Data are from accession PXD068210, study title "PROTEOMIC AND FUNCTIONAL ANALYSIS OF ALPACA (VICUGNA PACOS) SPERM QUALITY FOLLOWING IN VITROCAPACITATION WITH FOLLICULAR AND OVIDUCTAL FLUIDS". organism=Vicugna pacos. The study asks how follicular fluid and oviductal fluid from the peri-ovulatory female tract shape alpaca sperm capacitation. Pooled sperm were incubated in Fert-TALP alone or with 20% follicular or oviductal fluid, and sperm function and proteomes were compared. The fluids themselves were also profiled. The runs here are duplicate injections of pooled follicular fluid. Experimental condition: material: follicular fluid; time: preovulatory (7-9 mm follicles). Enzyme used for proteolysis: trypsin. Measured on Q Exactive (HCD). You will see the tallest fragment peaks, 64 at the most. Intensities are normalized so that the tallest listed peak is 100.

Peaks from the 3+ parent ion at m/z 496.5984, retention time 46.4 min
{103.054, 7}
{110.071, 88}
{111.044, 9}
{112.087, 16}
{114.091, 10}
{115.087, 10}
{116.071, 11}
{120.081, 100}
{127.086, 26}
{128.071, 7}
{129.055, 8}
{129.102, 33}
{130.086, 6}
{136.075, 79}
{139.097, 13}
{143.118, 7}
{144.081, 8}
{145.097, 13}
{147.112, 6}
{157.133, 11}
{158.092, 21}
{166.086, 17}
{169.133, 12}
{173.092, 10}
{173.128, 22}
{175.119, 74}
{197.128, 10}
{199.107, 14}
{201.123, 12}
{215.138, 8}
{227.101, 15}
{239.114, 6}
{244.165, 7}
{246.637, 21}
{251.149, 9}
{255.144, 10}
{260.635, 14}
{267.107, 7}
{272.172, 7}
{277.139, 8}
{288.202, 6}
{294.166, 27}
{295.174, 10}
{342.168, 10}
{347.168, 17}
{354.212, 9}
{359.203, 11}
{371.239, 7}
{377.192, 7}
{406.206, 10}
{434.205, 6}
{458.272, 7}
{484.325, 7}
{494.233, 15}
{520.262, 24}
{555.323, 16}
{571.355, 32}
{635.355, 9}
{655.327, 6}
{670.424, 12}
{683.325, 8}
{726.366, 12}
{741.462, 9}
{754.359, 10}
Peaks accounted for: 175.119 y1, 288.202 y2, 635.355 y5, 294.166 b2, 520.262 b4, 260.635 b4²⁺, 683.325 b5, 342.168 b5²⁺, 754.359 b6, 158.092 y1-NH3, 371.239 y3-CH4SO, 484.325 y4-CH4SO, 571.355 y5-CH4SO, 670.424 y6-CH4SO, 359.203 y6-NH3²⁺, 741.462 y7-CH4SO, 277.139 b2-NH3, 655.327 a5, 726.366 a6, 110.071 imm. H, 112.087 imm. R-NH3, 136.075 imm. Y
Matches:
1. RHPEYAVSLM(ox)LR (99%)
Chemical formula: C65H106N20O18S | Bonds covered: 7 of 11 | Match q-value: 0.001 | Protein's organism: Vicugna pacos | Order taken from the database: R1-H2, P3-E4, S8-M10